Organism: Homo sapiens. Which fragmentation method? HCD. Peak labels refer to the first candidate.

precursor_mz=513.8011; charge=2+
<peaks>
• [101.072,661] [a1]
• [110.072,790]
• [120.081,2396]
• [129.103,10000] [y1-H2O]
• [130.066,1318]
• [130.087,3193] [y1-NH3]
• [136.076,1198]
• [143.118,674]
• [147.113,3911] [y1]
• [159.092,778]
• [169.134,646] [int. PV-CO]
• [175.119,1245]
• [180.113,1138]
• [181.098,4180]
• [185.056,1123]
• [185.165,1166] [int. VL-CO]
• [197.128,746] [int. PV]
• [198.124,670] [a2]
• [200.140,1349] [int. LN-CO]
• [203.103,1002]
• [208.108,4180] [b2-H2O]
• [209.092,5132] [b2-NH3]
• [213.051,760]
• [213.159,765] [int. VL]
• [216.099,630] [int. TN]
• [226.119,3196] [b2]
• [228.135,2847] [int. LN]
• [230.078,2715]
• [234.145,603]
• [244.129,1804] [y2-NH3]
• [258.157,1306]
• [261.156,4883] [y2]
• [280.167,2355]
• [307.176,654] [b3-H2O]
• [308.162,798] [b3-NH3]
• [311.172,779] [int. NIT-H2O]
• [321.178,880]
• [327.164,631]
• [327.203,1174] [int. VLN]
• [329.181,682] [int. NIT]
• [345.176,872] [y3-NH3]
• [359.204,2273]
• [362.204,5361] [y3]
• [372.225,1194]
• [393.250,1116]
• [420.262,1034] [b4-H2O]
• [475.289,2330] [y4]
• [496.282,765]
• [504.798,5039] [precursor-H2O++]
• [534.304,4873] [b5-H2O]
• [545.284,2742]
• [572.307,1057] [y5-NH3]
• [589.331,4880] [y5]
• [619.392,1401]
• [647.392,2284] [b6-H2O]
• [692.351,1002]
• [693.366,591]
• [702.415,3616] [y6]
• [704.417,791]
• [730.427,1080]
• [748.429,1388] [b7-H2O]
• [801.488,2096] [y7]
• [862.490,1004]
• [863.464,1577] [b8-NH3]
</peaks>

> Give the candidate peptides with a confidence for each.
QPVLNITNK [0.99]

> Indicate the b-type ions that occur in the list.
b2.

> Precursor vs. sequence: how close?
Calculated m/z: 513.8007; error: +0.7 ppm.

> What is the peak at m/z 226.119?
That's b2 at m/z 226.119, in other words the first 2 residues (QP), charge 1+.